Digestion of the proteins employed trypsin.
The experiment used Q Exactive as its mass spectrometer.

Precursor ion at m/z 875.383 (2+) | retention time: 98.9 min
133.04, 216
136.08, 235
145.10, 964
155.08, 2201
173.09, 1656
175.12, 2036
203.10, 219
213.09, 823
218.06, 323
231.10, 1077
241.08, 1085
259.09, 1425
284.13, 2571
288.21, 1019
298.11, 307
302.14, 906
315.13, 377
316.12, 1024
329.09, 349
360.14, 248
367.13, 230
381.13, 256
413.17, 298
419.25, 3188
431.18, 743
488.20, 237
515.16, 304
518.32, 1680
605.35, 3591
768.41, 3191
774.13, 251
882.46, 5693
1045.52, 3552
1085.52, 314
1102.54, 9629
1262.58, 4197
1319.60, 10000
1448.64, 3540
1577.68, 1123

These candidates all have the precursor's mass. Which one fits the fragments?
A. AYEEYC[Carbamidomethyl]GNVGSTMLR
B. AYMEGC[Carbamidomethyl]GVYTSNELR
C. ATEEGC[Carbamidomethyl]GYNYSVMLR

C, that is, ATEEGC[Carbamidomethyl]GYNYSVMLR.

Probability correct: 0.99
Peak labels:
* 175.12 = y1
* 288.21 = y2
* 419.25 = y3
* 518.32 = y4
* 605.35 = y5
* 768.41 = y6
* 882.46 = y7
* 1045.52 = y8
* 1102.54 = y9
* 1262.58 = y10
* 1319.60 = y11
* 1448.64 = y12
* 1577.68 = y13
* 173.09 = b2
* 302.14 = b3
* 431.18 = b4
* 488.20 = b5
* 1085.52 = y9-17
* 155.08 = b2-18
* 284.13 = b3-18
* 413.17 = b4-18
* 145.10 = a2
* 203.10 = internal TE-28
* 213.09 = internal TE-18
* 218.06 = internal GC[Carbamidomethyl]
* 231.10 = internal TE
* 241.08 = internal EE-18
* 259.09 = internal EE
* 298.11 = internal EEG-18
* 316.12 = internal EEG
* 360.14 = internal TEE
* 381.13 = internal C[Carbamidomethyl]GY
* 133.04 = imm(C(cam))
* 136.08 = imm(Y)